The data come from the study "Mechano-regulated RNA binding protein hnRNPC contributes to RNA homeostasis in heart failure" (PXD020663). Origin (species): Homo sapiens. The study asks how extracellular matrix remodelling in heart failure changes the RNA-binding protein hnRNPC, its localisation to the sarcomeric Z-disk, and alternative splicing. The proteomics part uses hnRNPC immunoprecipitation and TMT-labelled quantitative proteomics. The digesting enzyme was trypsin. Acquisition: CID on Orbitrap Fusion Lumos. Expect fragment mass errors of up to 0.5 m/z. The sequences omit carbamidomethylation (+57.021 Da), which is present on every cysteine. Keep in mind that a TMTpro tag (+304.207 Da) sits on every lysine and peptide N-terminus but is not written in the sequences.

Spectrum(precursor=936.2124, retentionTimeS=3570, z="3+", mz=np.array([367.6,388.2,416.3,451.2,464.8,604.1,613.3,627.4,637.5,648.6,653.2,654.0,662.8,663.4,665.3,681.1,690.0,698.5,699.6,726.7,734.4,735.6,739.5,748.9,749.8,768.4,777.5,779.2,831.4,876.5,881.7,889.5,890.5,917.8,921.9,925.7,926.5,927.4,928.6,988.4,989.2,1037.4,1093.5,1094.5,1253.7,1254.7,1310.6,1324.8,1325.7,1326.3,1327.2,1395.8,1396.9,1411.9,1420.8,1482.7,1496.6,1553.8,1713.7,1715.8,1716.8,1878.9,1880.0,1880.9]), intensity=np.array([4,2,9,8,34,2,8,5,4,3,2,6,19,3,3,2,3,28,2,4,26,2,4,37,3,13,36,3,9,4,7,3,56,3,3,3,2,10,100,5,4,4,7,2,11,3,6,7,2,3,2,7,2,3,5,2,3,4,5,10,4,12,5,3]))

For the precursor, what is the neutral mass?
Take the m/z, subtract 1.00728, multiply what remains by 3, and you get 2805.615 Da.

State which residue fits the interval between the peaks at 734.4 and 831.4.
That is a gap of 97.0, so it matches proline (P) (residue mass 97.1).

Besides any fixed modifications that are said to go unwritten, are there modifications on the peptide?
No, none to report.

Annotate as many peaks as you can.
y1+ at 451.2 | y2+ at 637.5 | y3+ at 734.4 | y3++ at 367.6 | y4+ at 831.4 | y4++ at 416.3 | y5+ at 928.6 | y5++ at 464.8 | y8+ at 1253.7 | y8++ at 627.4 | y9+ at 1310.6 | y10+ at 1411.9 | y11+ at 1482.7 | b6++ at 613.3 | b7+ at 1324.8 | b7++ at 662.8 | b8+ at 1395.8 | b8++ at 698.5 | b9++ at 748.9 | b10+ at 1553.8 | b10++ at 777.5 | b12++ at 890.5 | b13+ at 1878.9 | b15++ at 1037.4 | y14-H2O++ at 876.5 | b10-H2O++ at 768.4 | b12-H2O++ at 881.7 | y3+ M+1 at 735.6 | y8+ M+1 at 1254.7 | b7+ M+1 at 1325.7 | b8+ M+1 at 1396.9 | b13+ M+1 at 1880.0

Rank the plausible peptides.
KTQASTVATGPEVPPPWK, probability 0.99

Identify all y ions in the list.
y1, y2, y3, y4, y5, y8, y9, y10 and y11.

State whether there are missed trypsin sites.
The number of missed sites is 1: after K1.

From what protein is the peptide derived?
Titin (TTN, Q8WZ42), residues 329 to 346.